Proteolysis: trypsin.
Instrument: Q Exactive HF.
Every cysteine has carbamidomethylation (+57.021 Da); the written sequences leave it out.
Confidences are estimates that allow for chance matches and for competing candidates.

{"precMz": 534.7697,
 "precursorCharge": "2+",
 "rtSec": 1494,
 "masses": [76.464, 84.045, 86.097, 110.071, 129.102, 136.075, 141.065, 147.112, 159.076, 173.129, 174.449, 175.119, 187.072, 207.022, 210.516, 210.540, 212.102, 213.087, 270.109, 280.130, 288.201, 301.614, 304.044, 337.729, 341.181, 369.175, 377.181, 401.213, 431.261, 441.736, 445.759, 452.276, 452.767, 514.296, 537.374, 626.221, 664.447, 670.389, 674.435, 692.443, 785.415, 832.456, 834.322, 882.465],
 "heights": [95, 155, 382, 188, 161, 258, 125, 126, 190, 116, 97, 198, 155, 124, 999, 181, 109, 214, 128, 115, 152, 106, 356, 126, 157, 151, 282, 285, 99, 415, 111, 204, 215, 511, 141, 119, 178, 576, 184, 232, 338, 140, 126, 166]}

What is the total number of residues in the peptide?
The peptide is 10 residues long.

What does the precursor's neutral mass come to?
The value is 1067.525 Da, the product of (m/z − 1.00728) and 2.

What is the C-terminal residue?
R (arginine).

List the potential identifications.
- GEPDGVLPER: 99%

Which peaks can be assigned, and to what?
y1 (175.119), y3 (401.213), y4 (514.296), y6 (670.389), y7 (785.415), y8 (882.465), y8(2+) (441.736), b2 (187.072), a2 (159.076), int(PDG) (270.109), int(PDGV) (369.175), immonium E-H2O (84.045), immonium L/I (86.097)

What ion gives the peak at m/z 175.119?
The peak at m/z 175.119 is the ion y1, which here means the last residue (R), charge 1+.

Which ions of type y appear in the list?
y1, y3, y4, y6, y7 and y8.

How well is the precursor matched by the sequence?
With a calculated m/z of 534.7696, the error comes to +0.1 ppm.